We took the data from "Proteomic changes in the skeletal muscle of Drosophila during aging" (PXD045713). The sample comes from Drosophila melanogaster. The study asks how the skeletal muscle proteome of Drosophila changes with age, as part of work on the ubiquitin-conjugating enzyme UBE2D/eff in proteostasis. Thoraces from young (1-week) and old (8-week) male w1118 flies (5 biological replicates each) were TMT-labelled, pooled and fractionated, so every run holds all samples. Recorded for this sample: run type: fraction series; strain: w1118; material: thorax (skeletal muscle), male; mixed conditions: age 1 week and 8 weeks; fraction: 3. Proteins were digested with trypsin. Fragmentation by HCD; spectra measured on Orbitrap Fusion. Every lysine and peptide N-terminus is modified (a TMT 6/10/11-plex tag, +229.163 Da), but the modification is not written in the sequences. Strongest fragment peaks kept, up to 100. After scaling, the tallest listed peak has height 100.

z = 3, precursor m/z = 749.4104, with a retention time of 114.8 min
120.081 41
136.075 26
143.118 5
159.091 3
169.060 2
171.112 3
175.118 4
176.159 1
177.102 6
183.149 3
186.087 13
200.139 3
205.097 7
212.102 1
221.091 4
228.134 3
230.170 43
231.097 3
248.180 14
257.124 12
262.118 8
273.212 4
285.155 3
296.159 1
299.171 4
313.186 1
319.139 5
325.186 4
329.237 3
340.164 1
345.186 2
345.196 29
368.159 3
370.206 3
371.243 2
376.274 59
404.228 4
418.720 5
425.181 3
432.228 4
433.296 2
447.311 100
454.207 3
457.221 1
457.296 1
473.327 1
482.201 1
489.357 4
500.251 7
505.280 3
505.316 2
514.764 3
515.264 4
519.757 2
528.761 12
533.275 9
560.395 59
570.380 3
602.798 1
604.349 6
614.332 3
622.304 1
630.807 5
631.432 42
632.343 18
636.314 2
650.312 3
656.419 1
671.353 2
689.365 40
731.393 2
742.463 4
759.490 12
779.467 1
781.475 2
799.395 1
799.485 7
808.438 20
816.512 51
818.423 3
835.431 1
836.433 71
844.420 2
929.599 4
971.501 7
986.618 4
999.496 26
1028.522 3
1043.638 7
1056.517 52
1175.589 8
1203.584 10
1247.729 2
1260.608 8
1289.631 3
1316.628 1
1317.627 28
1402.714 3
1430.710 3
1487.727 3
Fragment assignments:
y1 +K: 376.274
y2 +A: 447.311
y3 +I: 560.395
y4 +A: 631.432
y5 +Q: 759.490
y6 +G: 816.512
y7 +I: 929.599
y8 +G: 986.618
y9 +G: 1043.638
y11 +GF: 1247.729
b1 +D: 345.196
b2 +S: 432.228
b3 +T: 533.275
b4 +V: 632.343
b5 +G: 689.365
b6 +F: 836.433
b7 +Y: 999.496
b8 +G: 1056.517
b9 +F: 1203.584
b10 +G: 1260.608
b11 +G: 1317.627
b12 +I: 1430.710
b13 +G: 1487.727
y5-17: 742.463
y6-17: 799.485
b3-18: 515.264
b4-18: 614.332
b5-18: 671.353
b6-18: 818.423
a3: 505.280
a4: 604.349
a6: 808.438
a7: 971.501
a8: 1028.522
a9: 1175.589
a11: 1289.631
a12: 1402.714
int GI-28: 143.118
int GI: 171.112
int GF-28: 177.102
int GQ: 186.087
int GF: 205.097
int YG: 221.091
int GGI: 228.134
int GQA: 257.124
int GFG: 262.118
int GGIG: 285.155
int IGQ: 299.171
int QAI: 313.186
int GFGG: 319.139
int GFY: 368.159
int IGQA: 370.206
int GFYG: 425.181
imm F: 120.081
imm Y: 136.075
tag ion: 230.170
Peptide call: DSTVGFYGFGGIGQAIAK (confidence 0.99)
PTMs: only the fixed ones; Formula: C98[13C]8H162N22[15N]2O29; Monoisotopic mass: 2245.2149 Da; Precursor error: -2.4 ppm; Matched intensity: 87%; Bond coverage: 17 of 17; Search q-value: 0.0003; Measured neutral mass: 2245.209 Da; Order taken from the database: none